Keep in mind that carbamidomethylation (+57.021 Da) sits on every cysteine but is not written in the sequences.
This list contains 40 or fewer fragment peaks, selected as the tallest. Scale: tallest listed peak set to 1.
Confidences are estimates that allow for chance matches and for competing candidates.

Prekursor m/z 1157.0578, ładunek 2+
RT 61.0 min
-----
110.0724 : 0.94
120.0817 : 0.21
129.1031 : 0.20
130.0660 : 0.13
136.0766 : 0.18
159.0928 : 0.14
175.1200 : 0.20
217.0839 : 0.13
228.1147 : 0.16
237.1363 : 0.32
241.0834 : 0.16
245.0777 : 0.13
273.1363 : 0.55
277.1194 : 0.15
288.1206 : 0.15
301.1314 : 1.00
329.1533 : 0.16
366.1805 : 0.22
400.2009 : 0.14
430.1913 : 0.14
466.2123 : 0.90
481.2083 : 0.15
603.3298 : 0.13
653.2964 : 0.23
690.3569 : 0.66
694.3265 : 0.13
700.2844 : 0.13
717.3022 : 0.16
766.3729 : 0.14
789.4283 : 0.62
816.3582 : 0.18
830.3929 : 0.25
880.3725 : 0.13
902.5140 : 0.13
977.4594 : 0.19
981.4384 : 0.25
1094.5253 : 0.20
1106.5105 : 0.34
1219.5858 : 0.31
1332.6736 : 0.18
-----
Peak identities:
ion	m/z
y2 +YF	329.15
y3 +H	466.21
y5 +EV	694.33
y7 +AD	880.37
y8 +T	981.44
y9 +I	1094.53
b6	717.30
b7 +L	830.39
b8 +F	977.46
b9 +E	1106.51
b10 +I	1219.59
b11 +I	1332.67
b6-NH3	700.28
int SE	217.08
int VH	237.14
int DE	245.08
int HY-CO	273.14
int FE	277.12
int TAD	288.12
int HY	301.13
int EVH	366.18
int VHY	400.20
int DEVH	481.21
imm H	110.07
imm F	120.08
imm Y	136.08
Potential peptides:
#1 KSEEENLFEIITADEVHYF (confidence 99%)
Modified residues: none | Calculated mass: 2312.0849 Da | Precursor mass error: +7.0 ppm | Intensity explained: 70% | Cleavages seen: 10 of 18 | Protein's organism: Homo sapiens

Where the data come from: Sample origin: Homo sapiens. Precursor fragmentation: HCD.